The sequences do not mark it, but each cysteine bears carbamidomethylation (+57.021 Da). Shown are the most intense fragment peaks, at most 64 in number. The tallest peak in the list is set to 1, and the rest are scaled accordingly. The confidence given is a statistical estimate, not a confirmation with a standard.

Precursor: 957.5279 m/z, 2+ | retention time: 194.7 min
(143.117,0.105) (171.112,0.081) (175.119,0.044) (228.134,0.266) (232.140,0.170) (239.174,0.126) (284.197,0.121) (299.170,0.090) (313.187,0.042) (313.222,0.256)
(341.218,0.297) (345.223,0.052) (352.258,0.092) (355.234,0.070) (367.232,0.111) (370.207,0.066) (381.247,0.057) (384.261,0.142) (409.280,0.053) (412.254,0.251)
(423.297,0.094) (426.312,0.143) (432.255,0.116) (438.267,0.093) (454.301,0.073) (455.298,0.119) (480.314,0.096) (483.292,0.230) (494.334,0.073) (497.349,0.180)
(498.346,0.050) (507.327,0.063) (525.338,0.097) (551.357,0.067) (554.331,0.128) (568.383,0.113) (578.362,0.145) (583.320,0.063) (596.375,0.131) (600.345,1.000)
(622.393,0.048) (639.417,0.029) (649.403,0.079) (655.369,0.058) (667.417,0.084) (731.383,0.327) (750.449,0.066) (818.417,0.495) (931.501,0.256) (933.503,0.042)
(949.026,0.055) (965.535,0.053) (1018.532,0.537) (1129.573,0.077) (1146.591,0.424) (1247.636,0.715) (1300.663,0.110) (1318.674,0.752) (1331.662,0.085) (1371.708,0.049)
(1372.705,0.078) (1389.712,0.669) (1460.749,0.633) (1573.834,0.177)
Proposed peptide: GIGLLAAATQSLSMPASLGR (confidence 0.99)
Modified residues: none | Chemical formula: C82H144N24O26S | Calculated monoisotopic mass: 1913.0404 Da | Bond coverage: 17 of 19 | Protein's organism: Homo sapiens | Order taken from the database: G1-I2, P15-A16
Ion assignments:
- 143.117: a2+
- 171.112: b2+
- 175.119: y1+
- 228.134: b3+
- 232.140: y2+
- 284.197: int(IGL)
- 313.222: a4+
- 341.218: b4+
- 345.223: y3+
- 355.234: int(GLLA)
- 432.255: y4+
- 454.301: b5+
- 507.327: b6-H2O+
- 525.338: b6+
- 568.383: a7+
- 578.362: b7-H2O+
- 583.320: y6-NH3+
- 596.375: b7+
- 600.345: y6+
- 639.417: a8+
- 649.403: b8-H2O+
- 667.417: b8+
- 731.383: y7+
- 750.449: b9-H2O+
- 818.417: y8+
- 931.501: y9+
- 965.535: b11-H2O+
- 1018.532: y10+
- 1129.573: y11-NH3+
- 1146.591: y11+
- 1247.636: y12+
- 1300.663: y13-H2O+
- 1318.674: y13+
- 1371.708: y14-H2O+
- 1372.705: y14-H2O+ iso1
- 1389.712: y14+
- 1460.749: y15+
- 1573.834: y16+

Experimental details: The sample was obtained from Homo sapiens. Experimental condition: strain: K562; treatment: none (nuclear proteome); extract: nuclear extract, FASP digest; method: label-free, SAX fractionation; fraction: SAX pH 4. Fragment ions were generated by HCD.